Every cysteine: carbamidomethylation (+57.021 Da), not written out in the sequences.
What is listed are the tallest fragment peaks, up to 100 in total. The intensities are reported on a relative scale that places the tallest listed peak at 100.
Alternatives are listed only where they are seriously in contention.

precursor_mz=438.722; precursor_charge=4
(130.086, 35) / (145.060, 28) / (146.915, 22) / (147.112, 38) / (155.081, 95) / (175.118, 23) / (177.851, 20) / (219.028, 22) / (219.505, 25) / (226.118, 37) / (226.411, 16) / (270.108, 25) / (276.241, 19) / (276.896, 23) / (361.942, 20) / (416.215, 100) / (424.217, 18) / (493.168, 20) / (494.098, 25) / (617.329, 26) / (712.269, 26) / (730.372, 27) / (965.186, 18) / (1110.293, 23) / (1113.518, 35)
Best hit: GPSGPQGIRGDKGEPGDK
Chance of being right: 60%
Observed mass: 1750.859 Da
Assignments: 130.086 (y(1)-NH3); 147.112 (y(1)); 155.081 (b(2)); 270.108 (internal PGD); 416.215 (y(4)); 730.372 (y(7))

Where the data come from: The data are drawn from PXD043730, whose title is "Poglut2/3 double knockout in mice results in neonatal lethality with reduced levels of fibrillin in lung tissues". Organism(s): Mus musculus. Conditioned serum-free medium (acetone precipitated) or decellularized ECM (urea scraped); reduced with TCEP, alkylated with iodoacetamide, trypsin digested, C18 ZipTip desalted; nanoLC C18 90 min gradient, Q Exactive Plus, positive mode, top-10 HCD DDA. Peptides were generated by digestion with trypsin. Spectra were acquired by HCD fragmentation.